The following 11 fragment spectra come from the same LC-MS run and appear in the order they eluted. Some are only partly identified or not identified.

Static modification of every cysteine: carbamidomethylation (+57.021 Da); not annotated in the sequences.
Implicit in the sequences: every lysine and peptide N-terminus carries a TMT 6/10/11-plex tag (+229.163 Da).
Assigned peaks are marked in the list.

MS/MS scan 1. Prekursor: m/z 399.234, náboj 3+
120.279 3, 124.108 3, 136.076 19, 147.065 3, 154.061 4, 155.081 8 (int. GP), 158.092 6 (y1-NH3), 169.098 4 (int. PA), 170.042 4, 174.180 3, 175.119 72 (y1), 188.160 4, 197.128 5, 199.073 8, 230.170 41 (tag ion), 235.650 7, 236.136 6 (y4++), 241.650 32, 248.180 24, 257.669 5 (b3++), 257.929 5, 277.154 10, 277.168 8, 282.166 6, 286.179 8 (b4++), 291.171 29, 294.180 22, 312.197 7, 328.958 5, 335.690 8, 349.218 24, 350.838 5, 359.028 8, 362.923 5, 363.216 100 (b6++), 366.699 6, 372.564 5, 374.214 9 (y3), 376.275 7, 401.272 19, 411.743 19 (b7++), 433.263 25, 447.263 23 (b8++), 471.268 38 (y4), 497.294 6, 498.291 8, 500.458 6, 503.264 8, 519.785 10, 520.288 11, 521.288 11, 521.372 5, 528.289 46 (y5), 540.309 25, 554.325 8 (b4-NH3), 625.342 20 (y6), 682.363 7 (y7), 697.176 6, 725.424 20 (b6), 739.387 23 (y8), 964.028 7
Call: GR(+14.02)GGPGPAQR - 0.90
Species: Homo sapiens
Observed mass: 1194.680 Da

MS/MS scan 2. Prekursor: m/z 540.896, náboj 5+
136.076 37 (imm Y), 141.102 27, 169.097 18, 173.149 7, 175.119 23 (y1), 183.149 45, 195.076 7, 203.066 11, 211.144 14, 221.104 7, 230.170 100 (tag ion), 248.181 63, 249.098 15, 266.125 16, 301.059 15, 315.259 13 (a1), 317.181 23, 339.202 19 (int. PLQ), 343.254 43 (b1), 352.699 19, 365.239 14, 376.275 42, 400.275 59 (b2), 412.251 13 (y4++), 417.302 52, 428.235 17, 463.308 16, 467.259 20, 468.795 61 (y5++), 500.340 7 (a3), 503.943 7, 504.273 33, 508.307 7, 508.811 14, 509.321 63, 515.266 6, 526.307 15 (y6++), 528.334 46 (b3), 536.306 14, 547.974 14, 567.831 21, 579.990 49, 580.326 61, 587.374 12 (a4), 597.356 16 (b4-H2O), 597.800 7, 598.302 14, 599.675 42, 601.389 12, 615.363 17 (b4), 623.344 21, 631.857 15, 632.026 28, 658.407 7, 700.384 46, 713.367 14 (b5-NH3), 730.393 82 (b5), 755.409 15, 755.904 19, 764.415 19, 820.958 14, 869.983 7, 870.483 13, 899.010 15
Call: LGQSDPAPLQHQM(+15.99)DIYQKR as its M+1 isotope - 0.75 / LGQSDP(+15.99)APLQHQMDIYQKR as its M+1 isotope - 0.05 / LGQSDPAP(+15.99)LQHQMDIYQKR as its M+1 isotope - 0.05
Species: Homo sapiens
Observed mass: 2699.444 Da (M+1 peak)

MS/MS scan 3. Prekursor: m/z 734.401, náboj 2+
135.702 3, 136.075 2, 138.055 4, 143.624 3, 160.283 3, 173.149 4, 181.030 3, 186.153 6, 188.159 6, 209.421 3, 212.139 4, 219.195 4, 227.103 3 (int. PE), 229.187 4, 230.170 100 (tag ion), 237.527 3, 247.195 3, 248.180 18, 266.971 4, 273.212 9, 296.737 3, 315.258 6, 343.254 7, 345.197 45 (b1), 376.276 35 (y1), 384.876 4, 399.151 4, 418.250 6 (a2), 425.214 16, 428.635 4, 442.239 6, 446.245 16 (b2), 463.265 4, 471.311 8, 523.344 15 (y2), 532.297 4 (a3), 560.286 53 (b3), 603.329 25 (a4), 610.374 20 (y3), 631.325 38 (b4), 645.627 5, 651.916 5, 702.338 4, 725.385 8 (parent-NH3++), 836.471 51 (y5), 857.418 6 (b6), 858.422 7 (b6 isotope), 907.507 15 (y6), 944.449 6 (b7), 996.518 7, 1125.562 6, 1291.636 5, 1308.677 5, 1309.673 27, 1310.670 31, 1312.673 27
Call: DTNAPESFK as its M+1 isotope - 0.99
Species: Homo sapiens
Observed mass: 1466.787 Da (M+1 peak)

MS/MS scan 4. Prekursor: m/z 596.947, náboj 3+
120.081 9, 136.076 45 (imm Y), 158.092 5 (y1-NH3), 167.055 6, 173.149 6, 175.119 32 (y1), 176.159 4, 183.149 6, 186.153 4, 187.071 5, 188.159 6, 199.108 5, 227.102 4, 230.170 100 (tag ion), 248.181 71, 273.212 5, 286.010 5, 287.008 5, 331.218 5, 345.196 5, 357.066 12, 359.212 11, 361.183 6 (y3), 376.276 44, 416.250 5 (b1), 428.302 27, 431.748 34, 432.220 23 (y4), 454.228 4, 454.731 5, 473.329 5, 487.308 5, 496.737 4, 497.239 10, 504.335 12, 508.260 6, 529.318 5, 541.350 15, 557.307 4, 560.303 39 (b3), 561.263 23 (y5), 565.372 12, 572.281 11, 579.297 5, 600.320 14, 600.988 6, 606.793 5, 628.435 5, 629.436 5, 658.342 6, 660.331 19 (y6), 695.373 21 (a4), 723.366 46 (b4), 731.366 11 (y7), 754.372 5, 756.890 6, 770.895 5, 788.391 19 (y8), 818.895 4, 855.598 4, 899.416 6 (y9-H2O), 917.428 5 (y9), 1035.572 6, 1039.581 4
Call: WSGYM(+15.99)EGAVEAGER as its M+2 isotope - 0.99
Observed mass: 1787.819 Da (M+2 peak)

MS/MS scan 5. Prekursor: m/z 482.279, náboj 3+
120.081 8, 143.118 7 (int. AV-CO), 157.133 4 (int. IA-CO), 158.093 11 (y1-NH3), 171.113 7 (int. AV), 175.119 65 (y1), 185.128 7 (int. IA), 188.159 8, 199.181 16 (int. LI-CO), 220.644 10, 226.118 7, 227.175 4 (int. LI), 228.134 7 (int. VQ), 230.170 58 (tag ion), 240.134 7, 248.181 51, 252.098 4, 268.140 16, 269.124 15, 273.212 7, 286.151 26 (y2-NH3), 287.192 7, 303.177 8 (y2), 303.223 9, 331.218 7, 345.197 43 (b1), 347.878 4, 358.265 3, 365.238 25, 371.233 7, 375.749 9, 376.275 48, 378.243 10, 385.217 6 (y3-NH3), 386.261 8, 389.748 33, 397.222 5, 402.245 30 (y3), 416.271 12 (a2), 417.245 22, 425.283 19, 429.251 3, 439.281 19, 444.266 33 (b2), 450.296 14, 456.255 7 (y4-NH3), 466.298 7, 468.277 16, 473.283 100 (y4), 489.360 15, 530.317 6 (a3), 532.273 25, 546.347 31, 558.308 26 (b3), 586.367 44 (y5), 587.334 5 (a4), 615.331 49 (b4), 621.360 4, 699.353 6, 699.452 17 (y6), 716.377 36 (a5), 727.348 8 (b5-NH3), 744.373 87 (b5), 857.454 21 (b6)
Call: DVNGELIAVQR as its M+2 isotope - 0.99
Species: Homo sapiens
Observed mass: 1443.815 Da (M+2 peak)

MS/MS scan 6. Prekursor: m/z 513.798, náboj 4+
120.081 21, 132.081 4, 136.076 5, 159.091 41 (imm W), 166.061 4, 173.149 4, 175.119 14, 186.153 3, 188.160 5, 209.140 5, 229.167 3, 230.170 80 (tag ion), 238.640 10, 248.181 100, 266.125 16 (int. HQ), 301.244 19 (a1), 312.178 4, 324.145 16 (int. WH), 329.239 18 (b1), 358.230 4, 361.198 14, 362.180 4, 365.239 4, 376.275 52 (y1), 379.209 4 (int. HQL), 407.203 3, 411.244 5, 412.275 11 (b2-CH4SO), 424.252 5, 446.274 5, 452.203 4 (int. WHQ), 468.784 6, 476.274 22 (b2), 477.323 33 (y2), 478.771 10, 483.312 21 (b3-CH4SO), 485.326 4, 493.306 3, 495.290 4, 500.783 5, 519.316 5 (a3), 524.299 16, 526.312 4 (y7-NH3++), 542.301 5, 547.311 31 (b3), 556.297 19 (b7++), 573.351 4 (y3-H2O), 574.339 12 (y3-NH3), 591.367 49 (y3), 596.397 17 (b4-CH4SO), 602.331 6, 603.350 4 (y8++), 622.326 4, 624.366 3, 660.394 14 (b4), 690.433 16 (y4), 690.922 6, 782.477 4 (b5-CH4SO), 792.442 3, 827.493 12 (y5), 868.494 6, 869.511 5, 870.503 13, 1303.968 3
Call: VM(+15.99)ALWHQLHVNTK as its M+1 isotope - 0.99
Species: Homo sapiens
Observed mass: 2051.163 Da (M+1 peak)

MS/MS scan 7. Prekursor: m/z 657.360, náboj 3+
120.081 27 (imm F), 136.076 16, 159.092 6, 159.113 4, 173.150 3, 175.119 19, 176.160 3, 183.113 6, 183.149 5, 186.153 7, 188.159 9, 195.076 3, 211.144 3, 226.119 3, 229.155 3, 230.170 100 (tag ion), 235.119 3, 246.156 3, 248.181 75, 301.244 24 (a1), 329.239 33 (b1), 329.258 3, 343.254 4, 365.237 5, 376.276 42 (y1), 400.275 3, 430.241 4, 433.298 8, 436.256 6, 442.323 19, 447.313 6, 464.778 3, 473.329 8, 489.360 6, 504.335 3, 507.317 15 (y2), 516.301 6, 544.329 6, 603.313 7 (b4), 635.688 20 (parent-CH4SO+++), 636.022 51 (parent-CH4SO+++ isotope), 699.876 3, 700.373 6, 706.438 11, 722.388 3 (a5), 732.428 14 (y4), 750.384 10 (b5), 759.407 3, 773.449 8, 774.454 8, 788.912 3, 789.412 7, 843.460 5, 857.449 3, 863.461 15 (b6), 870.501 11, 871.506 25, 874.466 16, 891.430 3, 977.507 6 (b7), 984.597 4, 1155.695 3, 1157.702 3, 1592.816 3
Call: VGGCFLNLM(+15.99)PQMK as its M+1 isotope - 0.90
Species: Homo sapiens
Observed mass: 1969.058 Da (M+1 peak)

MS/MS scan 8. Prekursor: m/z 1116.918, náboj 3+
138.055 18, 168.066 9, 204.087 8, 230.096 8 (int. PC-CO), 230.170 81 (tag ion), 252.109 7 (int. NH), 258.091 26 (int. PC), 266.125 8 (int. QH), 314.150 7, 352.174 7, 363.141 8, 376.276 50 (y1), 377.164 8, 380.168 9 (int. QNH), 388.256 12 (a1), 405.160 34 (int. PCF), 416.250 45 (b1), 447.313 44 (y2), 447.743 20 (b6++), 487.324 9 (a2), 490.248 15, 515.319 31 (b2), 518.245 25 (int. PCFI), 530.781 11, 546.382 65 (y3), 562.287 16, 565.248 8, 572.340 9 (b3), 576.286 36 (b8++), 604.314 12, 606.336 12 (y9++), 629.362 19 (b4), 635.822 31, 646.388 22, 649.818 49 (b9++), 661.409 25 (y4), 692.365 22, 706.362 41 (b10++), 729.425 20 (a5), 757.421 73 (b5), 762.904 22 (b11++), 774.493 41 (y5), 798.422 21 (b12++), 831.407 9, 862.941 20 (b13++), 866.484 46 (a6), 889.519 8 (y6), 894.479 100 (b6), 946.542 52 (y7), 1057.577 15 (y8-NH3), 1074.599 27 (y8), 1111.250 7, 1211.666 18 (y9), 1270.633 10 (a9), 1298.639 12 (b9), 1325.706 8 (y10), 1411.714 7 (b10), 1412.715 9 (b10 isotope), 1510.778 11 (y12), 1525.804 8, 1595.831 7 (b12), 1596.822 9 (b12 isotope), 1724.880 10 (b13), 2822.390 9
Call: WVGGQHPCFIIAEIGQNHQGDLDVAK as its M+1 isotope - 0.99
Species: Homo sapiens
Observed mass: 3347.732 Da (M+1 peak)

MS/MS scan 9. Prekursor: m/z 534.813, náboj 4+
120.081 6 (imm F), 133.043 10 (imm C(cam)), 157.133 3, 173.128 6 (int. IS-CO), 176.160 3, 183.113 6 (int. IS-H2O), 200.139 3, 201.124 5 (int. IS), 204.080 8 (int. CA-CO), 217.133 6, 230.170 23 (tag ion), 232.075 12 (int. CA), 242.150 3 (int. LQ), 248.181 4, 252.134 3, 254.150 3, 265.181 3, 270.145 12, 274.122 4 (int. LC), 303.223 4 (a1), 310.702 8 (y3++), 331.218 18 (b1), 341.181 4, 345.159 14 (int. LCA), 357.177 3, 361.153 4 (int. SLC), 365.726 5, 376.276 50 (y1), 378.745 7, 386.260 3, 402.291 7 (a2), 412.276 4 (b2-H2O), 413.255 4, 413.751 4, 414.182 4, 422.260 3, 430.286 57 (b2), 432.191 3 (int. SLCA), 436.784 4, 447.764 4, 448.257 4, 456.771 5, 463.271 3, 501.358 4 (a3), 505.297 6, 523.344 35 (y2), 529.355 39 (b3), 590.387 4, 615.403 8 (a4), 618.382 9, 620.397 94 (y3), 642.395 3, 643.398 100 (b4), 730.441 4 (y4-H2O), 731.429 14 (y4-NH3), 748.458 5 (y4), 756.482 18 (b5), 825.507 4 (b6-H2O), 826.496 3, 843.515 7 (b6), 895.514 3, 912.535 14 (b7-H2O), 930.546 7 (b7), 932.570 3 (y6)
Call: TVVNISSLCALQPFK as its M+1 isotope - 0.99
Species: Homo sapiens
Observed mass: 2135.223 Da (M+1 peak)

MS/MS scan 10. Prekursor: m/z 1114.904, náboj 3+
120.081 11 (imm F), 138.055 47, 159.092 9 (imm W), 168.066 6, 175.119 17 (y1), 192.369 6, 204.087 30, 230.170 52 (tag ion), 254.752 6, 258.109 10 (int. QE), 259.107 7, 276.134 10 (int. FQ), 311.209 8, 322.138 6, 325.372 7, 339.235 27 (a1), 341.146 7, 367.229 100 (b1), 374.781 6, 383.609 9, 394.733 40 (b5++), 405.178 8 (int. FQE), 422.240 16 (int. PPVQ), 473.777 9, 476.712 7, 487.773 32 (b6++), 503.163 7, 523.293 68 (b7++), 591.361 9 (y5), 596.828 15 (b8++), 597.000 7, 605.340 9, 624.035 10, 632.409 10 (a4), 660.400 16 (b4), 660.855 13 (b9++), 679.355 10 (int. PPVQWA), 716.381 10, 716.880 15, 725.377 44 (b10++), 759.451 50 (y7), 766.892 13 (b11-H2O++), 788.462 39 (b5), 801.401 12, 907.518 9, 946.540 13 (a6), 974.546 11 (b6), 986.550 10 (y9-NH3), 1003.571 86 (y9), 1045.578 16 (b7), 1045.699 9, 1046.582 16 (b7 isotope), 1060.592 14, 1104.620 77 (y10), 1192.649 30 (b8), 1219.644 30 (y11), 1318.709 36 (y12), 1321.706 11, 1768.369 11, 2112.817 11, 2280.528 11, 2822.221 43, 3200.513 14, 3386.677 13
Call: HPPVQWAFQETSVESAVDTPFPAGIFVR as its M+1 isotope - 0.90
Species: Homo sapiens
Observed mass: 3341.690 Da (M+1 peak)

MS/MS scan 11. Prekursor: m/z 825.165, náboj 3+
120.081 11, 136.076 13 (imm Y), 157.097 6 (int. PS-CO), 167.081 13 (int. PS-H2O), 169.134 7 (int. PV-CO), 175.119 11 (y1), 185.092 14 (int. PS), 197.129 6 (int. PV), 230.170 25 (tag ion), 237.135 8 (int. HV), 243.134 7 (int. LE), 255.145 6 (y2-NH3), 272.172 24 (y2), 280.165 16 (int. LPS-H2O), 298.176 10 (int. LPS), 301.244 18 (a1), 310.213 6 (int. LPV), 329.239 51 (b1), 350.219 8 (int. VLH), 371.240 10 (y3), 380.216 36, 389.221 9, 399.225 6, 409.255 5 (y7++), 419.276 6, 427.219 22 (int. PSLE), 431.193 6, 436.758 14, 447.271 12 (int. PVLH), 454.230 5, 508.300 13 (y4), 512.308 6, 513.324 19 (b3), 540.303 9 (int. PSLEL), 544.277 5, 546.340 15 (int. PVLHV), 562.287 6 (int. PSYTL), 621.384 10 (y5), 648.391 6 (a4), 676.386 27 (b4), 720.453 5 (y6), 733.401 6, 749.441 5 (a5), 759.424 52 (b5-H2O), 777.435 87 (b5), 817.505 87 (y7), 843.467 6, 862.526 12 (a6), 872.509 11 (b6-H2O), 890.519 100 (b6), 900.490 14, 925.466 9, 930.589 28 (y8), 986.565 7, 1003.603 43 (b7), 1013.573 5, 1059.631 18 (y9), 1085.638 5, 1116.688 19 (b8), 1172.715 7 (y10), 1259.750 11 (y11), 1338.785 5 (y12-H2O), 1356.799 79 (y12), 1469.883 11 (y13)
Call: VPSYTLILPSLELPVLHVPR as its M+1 isotope - 0.99
Species: Homo sapiens
Observed mass: 2472.473 Da (M+1 peak)

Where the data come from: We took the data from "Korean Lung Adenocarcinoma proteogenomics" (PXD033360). The specimen is from Homo sapiens. Recorded for this sample: material: lung tissue; clinical group: never-smoker lung adenocarcinoma without EGFR or ALK alteration; extract: tryptic peptides, high-pH reversed-phase fraction, global proteome; fraction: 3. Digest: trypsin. Tandem mass spectra were obtained on Q Exactive by means of HCD fragmentation.